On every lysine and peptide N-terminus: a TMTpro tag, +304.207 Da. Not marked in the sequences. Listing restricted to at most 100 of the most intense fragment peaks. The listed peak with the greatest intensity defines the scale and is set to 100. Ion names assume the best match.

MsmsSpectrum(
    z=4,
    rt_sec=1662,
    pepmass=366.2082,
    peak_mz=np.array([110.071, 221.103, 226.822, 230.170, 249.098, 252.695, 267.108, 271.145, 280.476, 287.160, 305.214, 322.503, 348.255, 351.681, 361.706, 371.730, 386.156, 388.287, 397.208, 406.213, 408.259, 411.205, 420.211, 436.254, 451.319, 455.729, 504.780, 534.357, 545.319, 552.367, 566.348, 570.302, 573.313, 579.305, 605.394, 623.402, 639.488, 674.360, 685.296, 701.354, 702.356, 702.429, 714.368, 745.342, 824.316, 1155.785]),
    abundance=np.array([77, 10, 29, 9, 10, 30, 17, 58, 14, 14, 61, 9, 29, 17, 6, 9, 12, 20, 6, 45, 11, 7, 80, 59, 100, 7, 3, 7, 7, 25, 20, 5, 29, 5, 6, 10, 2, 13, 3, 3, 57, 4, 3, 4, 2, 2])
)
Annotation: 451.319 = y1, 552.367 = y2, 623.402 = y3, 436.254 = b1, 573.313 = b2, 287.160 = b2++, 702.356 = b3, 351.681 = b3++, 420.211 = b4++, 280.476 = b4+++, 455.729 = b5++, 534.357 = y2-H2O, 605.394 = y3-H2O, 371.730 = y4-H2O++, 504.780 = y6-H2O++, 411.205 = b4-H2O++, 408.259 = a1, 545.319 = a2, 674.360 = a3, 361.706 = prec-H2O++++, 249.098 = internal HE-H2O, 267.108 = internal HE, 110.071 = Imm-H, 305.214 = tag ion
Candidate peptides:
  MHEHATK (prob. 99%)
Chemical formula: C51[13C]14H106N14[15N]4O17S
Calculated mass: 1460.8055 Da
Error: -1.2 ppm
Cleavages seen: 6 of 6
Observed mass: 1460.804 Da
Order taken from the database: none

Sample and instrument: Enzyme used for proteolysis: trypsin. The spectra were recorded on Orbitrap Fusion Lumos.